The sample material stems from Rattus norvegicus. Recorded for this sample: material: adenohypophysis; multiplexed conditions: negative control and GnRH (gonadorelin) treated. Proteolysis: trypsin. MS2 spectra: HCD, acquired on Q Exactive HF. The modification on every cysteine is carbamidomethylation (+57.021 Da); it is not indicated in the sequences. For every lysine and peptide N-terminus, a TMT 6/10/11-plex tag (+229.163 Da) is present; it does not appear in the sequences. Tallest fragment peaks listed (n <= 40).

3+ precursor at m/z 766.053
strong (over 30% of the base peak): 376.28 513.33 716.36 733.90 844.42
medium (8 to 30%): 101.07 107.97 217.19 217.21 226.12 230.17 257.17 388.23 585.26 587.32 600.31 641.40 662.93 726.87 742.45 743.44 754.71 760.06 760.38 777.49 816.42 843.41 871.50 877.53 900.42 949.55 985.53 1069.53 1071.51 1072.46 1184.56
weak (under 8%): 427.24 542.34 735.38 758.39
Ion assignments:
* 376.28 = y(1)
* 513.33 = y(2)
* 257.17 = y(2) 2+
* 641.40 = y(3)
* 742.45 = y(4)
* 871.50 = y(5)
* 985.53 = y(6)
* 726.87 = y(10) 2+
* 587.32 = b(3)
* 716.36 = b(4)
* 844.42 = b(5)
* 1069.53 = b(7)
* 427.24 = y(5)-H2O 2+
* 816.42 = a(5)
* 760.06 = prec-H2O 3+
* 760.38 = prec-NH3 3+
* 226.12 = int. QP
* 101.07 = immonium Q
* 230.17 = intact tag
Interpretation: GNWEQPQNQNQ[+0.9840]TQHK (65%); else GNWEQPQNQN[+0.9840]QTQHK (25%); else GNWEQPQN[+0.9840]QNQTQHK (5%)
Positional isomers that this scan does not fully resolve.
Taxon: Rattus norvegicus